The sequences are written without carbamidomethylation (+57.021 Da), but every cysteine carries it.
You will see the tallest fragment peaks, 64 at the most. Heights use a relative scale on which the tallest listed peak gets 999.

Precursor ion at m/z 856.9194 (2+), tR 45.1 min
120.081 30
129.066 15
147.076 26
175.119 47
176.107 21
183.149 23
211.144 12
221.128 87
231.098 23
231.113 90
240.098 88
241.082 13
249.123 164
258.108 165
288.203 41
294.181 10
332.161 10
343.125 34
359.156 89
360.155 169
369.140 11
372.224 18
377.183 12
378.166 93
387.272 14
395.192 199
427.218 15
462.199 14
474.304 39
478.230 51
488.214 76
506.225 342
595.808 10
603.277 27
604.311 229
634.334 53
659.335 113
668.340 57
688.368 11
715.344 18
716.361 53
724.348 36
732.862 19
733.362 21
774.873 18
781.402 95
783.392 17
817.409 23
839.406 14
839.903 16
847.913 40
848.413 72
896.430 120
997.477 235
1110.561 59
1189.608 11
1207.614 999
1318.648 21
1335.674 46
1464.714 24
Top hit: FTEQPITDFCSVIR
Confidence in the match: 99%
Molecular formula: C76H117N19O24S; Calculated monoisotopic mass: 1711.8240 Da; Precursor error: +0.2 ppm; Intensity explained: 90%; Cleavages seen: 13 of 13; Precursor neutral mass: 1711.824 Da; Order not fixed by the main ion series: none
Explained peaks:
mz,ion
175.119,y1
288.203,y2
387.272,y3
474.304,y4
634.334,y5
781.402,y6
896.430,y7
997.477,y8
1110.561,y9
1207.614,y10
604.311,y10++
1335.674,y11
668.340,y11++
1464.714,y12
732.862,y12++
783.392,y13++
249.123,b2
378.166,b3
506.225,b4
603.277,b5
716.361,b6
817.409,b7
1189.608,y10-H2O
1318.648,y11-NH3
659.335,y11-H2O++
724.348,y12-NH3++
774.873,y13-NH3++
231.113,b2-H2O
360.155,b3-H2O
488.214,b4-H2O
221.128,a2
478.230,a4
688.368,a6
847.913,precursor-H2O++
848.413,precursor-NH3++
183.149,int PI-CO
211.144,int PI
231.098,int TE
240.098,int EQ-H2O
258.108,int EQ
359.156,int TEQ
427.218,int PITD
120.081,imm. F
733.362,y12++ 13C

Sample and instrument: The sample: run type: standard. Fragmentation method: HCD. Source: synthetic peptides.